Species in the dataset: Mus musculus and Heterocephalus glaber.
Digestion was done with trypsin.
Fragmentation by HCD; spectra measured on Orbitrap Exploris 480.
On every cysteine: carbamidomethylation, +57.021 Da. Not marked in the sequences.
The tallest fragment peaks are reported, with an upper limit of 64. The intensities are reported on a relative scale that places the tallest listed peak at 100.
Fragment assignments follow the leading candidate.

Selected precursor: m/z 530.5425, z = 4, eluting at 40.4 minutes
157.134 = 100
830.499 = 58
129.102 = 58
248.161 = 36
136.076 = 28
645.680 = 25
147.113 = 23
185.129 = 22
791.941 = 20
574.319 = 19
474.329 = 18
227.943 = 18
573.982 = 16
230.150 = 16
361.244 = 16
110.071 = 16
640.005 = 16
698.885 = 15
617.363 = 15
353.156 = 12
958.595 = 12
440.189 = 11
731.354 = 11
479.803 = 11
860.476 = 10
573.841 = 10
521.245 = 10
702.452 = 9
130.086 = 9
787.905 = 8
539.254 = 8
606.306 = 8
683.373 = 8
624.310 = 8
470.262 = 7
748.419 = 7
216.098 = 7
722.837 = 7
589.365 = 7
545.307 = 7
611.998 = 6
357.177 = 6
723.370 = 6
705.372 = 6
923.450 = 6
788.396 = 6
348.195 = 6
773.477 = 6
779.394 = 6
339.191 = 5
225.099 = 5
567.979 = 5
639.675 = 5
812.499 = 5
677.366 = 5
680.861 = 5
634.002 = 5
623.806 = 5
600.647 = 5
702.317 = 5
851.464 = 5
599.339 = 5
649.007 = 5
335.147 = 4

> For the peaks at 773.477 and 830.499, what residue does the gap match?
Subtraction gives 57.022, which matches the residue mass of glycine (G) (57.021).

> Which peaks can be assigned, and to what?
147.113 → y_1 +K
248.161 → y_2 +T
361.244 → y_3 +L
474.329 → y_4 +I
773.477 → y_7 +ALD
830.499 → y_8 +G
958.595 → y_9 +K
479.803 → y_9^2
573.841 → y_11^2 +ST
617.363 → y_12^2 +S
698.885 → y_13^2 +Y
748.419 → y_14^2 +V
791.941 → y_15^2 +S
860.476 → y_16^2 +H
573.982 → y_16^3
611.998 → y_17^3 +N
645.680 → y_18^3 +T
683.373 → y_19^3 +L
185.129 → b_2 +AL
624.310 → b_6
129.102 → y_1-H2O
130.086 → y_1-NH3
230.150 → y_2-H2O
812.499 → y_8-H2O
851.464 → y_16-H2O^2
606.306 → b_6-H2O
705.372 → b_7-H2O
157.134 → a_2
216.098 → TN internal
225.099 → HS internal
335.147 → TNH-H2O internal
353.156 → TNH internal
357.177 → GALD internal
440.189 → TNHS internal
110.071 → immonium H
136.076 → immonium Y
574.319 → y_16^3 iso1

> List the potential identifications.
#1 ALTNHSVYSSTKGALDILTK (secure)